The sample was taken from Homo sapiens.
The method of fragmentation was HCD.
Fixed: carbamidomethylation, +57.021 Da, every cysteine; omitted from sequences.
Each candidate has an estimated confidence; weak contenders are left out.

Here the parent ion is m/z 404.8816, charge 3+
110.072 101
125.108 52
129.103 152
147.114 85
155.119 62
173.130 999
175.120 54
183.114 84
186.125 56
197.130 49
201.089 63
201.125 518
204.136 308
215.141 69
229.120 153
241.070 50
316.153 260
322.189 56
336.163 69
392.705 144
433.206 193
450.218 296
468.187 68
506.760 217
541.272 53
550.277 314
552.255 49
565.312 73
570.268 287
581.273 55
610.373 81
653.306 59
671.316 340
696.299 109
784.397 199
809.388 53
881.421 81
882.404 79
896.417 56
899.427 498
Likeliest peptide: LSLDLTHNN[Deamidated]GK
How sure: 0.90
Not ruled out: LSLDLTHN[Deamidated]NGK, probability 0.10
Precursor error: +6.9 ppm
Explained intensity: 88%
Cleavages seen: 9 of 10
Protein match: Rho GTPase-activating protein 12 (ARHGAP12, Q8IWW6)
Position in protein: 148-158
Order not fixed by the main ion series: N8-N9
Interpreted peaks (first sequence): 147.114 is y1 +K, 204.136 is y2 +G, 433.206 is y4 +NN[Deamidated], 570.268 is y5 +H, 671.316 is y6 +T, 336.163 is y6^2, 784.397 is y7 +L, 392.705 is y7^2, 899.427 is y8 +D, 450.218 is y8^2, 506.760 is y9^2 +L, 550.277 is y10^2 +S, 201.125 is b2 +LS, 129.103 is y1-H2O, 186.125 is y2-H2O, 653.306 is y6-H2O, 881.421 is y8-H2O, 882.404 is y8-NH3, 541.272 is y10-H2O^2, 183.114 is b2-H2O, 173.130 is a2, 197.130 is int. LT-H2O, 215.141 is int. LT, 229.120 is int. LD, 316.153 is int. SLD, 468.187 is int. THNN[Deamidated], 110.072 is imm H